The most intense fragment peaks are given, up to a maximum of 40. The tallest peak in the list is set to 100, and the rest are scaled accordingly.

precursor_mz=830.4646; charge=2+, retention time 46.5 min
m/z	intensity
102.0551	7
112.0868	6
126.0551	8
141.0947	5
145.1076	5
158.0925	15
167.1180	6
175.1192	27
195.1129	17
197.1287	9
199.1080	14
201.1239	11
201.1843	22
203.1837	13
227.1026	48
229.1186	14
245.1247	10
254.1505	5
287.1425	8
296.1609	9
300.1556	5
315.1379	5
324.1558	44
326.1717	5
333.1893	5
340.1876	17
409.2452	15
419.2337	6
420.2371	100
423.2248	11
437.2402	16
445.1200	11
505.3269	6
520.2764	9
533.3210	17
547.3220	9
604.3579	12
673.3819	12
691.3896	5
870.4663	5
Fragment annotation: immonium E = 102.0551; immonium R-NH3 = 112.0868; y1-NH3 = 158.0925; int. PP-CO = 167.1180; y1 = 175.1192; int. PP = 195.1129; int. VP = 197.1287; int. PE-CO = 199.1080; int. PE = 227.1026; y2-NH3 = 245.1247; int. PPE = 324.1558; y3 = 333.1893; int. PEL = 340.1876; b1 = 420.2371; int. VPPE = 423.2248; int. PPEL = 437.2402; a2 = 505.3269; y10-NH3^2+ = 520.2764; b2 = 533.3210; y5 = 547.3220; b3 = 604.3579; b4-H2O = 673.3819; b4 = 691.3896; y8 = 870.4663
Match: [+304.2054]-DLASVPPELTASR
Confidence in the match: secure
Modifications: an iTRAQ 8-plex tag on the N-terminus | Monoisotopic mass: 1658.9146 Da | Protein: Dishevelled segment polarity protein 3 (Dvl3, A0A8I6GKX7) | Residues: 697-709 | Measured neutral mass: 1658.915 Da | Order taken from the database: P6-E8, L9-T10, A11-S12

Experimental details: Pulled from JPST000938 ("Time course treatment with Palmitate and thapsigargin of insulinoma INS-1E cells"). This sample is of Rattus rattus origin. Experimental condition: material: INS-1E insulinoma cells; strain: INS-1E. The peptides come from proteins digested with trypsin. Instrument: LTQ Orbitrap Velos (fragmentation by HCD).